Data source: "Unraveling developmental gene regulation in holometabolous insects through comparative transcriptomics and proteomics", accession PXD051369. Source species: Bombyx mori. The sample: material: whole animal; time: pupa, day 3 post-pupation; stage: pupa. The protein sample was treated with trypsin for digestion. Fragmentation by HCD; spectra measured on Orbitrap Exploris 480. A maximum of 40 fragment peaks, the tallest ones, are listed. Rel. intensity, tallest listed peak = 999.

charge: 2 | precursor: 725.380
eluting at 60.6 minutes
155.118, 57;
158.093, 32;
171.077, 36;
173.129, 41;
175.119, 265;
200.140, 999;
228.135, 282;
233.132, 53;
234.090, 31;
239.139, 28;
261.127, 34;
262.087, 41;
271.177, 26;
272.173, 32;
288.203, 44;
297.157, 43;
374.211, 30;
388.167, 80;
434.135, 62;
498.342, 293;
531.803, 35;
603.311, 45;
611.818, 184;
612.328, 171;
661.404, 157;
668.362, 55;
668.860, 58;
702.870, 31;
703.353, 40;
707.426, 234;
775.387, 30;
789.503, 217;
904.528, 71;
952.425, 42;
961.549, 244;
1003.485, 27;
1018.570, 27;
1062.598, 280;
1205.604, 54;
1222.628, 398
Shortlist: {"(+57.02)-GLC(+57.02)TGDKYPILR": 0.80}
Measured neutral mass: 1448.745 Da
Assigned peaks: [(175.119, "y1"), (288.203, "y2"), (498.342, "y4"), (661.404, "y5"), (789.503, "y6"), (904.528, "y7"), (961.549, "y8"), (1062.598, "y9"), (531.803, "y9(2+)"), (1222.628, "y10"), (611.818, "y10(2+)"), (668.362, "y11(2+)"), (228.135, "b2"), (388.167, "b3"), (952.425, "b8"), (158.093, "y1-NH3"), (271.177, "y2-NH3"), (1205.604, "y10-NH3"), (603.311, "y10-NH3(2+)"), (200.140, "a2"), (234.090, "C(+57.02)T-CO internal"), (261.127, "YP internal"), (262.087, "C(+57.02)T internal"), (374.211, "YPI internal"), (434.135, "C(+57.02)TGD internal"), (668.860, "y11(2+) 13C")]